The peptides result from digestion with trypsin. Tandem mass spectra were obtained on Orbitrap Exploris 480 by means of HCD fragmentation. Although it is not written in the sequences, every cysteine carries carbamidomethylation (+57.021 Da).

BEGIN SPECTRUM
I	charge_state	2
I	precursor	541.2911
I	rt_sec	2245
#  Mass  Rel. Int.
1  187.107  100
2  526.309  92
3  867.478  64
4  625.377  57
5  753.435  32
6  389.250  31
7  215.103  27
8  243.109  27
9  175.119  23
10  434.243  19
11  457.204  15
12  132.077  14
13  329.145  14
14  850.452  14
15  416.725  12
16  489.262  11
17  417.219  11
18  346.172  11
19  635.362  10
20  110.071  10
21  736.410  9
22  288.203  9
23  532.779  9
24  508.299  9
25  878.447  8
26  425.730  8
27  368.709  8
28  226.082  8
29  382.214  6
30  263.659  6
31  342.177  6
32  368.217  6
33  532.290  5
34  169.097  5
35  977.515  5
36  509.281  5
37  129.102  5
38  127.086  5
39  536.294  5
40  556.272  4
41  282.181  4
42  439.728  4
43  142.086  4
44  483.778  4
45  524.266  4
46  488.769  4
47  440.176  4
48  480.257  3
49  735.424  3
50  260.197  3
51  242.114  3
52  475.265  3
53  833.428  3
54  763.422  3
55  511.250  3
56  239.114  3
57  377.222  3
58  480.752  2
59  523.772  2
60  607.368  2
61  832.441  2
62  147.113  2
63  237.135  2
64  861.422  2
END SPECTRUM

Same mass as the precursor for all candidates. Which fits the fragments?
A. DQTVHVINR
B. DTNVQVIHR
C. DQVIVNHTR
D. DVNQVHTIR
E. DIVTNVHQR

Answer: D
Counting the matched b and y ions gives 2 for A, 2 for B, 2 for C, 15 for D and 2 for E.

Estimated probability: 0.99
Assigned peaks: [(110.071, "imm H"), (175.119, "y1"), (187.107, "a2"), (215.103, "b2"), (237.135, "int(VH)"), (239.114, "int(HT)"), (243.109, "int(NQ)"), (263.659, "y4^2+"), (288.203, "y2"), (329.145, "b3"), (342.177, "int(VNQ)"), (368.217, "y6-H2O^2+"), (368.709, "y6-NH3^2+"), (377.222, "y6^2+"), (389.250, "y3"), (425.730, "y7-NH3^2+"), (434.243, "y7^2+"), (440.176, "b4-NH3"), (457.204, "b4"), (475.265, "y8-NH3^2+"), (483.778, "y8^2+"), (508.299, "y4-H2O"), (509.281, "y4-NH3"), (526.309, "y4"), (532.290, "p-H2O^2+"), (532.779, "p-NH3^2+"), (556.272, "b5"), (607.368, "y5-H2O"), (625.377, "y5"), (735.424, "y6-H2O"), (736.410, "y6-NH3"), (753.435, "y6"), (850.452, "y7-NH3"), (867.478, "y7")]